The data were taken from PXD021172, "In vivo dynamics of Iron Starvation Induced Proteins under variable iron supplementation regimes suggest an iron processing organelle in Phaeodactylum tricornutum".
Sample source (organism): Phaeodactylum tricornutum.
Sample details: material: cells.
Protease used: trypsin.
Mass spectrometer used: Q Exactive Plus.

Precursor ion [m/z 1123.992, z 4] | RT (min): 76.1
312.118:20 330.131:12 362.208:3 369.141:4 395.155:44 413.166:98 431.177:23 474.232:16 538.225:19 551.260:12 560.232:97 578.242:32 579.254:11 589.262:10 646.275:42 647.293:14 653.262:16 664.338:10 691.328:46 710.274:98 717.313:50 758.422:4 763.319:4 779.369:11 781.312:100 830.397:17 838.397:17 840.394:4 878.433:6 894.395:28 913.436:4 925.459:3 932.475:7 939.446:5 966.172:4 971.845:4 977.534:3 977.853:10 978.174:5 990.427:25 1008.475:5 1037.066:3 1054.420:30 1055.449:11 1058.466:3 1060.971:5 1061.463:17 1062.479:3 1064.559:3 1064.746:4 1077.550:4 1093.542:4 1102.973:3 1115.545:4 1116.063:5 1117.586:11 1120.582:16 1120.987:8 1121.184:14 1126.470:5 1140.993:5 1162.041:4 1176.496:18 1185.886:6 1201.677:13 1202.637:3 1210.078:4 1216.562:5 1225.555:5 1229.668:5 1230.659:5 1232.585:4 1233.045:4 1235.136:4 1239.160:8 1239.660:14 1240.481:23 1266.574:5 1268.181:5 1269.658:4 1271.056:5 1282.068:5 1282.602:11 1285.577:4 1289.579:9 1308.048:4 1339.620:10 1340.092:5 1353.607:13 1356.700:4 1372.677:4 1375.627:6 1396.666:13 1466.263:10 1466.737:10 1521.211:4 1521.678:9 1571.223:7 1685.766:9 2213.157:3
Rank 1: [Acetyl]-ADTTFLFTSESVNEGHPDKFC[Carbamidomethyl]DQVSDAVLDAC[Carbamidomethyl]IAGDEM[Oxidation]SR - 90%
Chemical formula: C188H286N50O72S3
Matched intensity: 63%
Protein: S-adenosylmethionine synthase (PHATRDRAFT_bd913, B7S466)
Residues the ladder does not order: A1-T3, S9-D22, Q23-L29, D30-A31, E37-R40
Fragment ions:
y4: 538.225
y5: 653.262
y6: 710.274
y7: 781.312
y8: 894.395
y9: 1054.420
y11: 1240.481
b3: 330.131
b4: 431.177
b5: 578.242
b6: 691.328
b7: 838.397
b8: 939.446
b22²⁺: 1271.056
y4-CH4SO: 474.232
y6-CH4SO: 646.275
y7-CH4SO: 717.313
y8-CH4SO: 830.397
y9-CH4SO: 990.427
y10-CH4SO: 1061.463
y11-CH4SO: 1176.496
y12-CH4SO: 1289.579
b3-H2O: 312.118
b4-H2O: 413.166
b5-H2O: 560.232
b9-H2O: 1008.475
b24-H2O²⁺: 1375.627
internal TFL: 362.208